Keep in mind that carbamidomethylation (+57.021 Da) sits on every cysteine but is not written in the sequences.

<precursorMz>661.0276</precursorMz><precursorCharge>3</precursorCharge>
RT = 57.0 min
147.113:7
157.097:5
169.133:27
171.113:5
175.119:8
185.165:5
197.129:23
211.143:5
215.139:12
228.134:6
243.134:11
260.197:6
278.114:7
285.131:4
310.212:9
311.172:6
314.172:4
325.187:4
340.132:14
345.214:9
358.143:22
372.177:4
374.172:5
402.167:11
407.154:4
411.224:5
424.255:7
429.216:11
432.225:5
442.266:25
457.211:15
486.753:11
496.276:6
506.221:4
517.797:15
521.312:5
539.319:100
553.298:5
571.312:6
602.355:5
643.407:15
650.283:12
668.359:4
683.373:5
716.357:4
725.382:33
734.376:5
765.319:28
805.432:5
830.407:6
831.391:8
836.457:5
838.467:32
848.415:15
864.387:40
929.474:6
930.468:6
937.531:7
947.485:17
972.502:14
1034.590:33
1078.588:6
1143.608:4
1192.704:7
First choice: VGATIEYNVPVIGEPPPTK (very high, 99%)
Formula: C91H145N21O28 | Monoisotopic mass: 1980.0568 Da | Error: +2.1 ppm | Share of listed intensity explained: 63% | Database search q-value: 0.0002 | Organism: Psylliodes chrysocephalus | Precursor neutral mass: 1980.061 Da
Peak labels: 539.32 -> y5, 725.38 -> y7, 1034.59 -> y10, 838.47 -> y8, 169.13 -> internal-VP-CO, 442.27 -> b5, 197.13 -> internal-VP, 947.49 -> b9, 848.42 -> b8, 517.80 -> y10²⁺, 215.14 -> internal-TI, 243.13 -> internal-IE, 345.21 -> y3, 310.21 -> internal-PVI, 831.39 -> b8-NH3, 278.11 -> internal-YN, 147.11 -> y1, 937.53 -> y9, 424.26 -> b5-H2O, 929.47 -> b9-H2O, 228.13 -> b3, 830.41 -> b8-H2O, 571.31 -> b6, 496.28 -> internal-PVIGE, 311.17 -> b4-H2O, 521.31 -> y5-H2O, 157.10 -> b2, 553.30 -> b6-H2O, 171.11 -> internal-IG, 411.22 -> y8-NH3²⁺, 734.38 -> b7, 668.36 -> y6, 1143.61 -> b11, 506.22 -> internal-EYNV, 407.15 -> internal-EYN, 716.36 -> b7-H2O

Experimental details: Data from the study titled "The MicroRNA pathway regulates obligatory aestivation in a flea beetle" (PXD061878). Sample source (organism): Psylliodes chrysocephalus. Sample conditions: material: whole body, adult females (pool of 4). Proteins were cut into peptides with trypsin. Peptides were fragmented with HCD and the spectra were recorded on Q Exactive.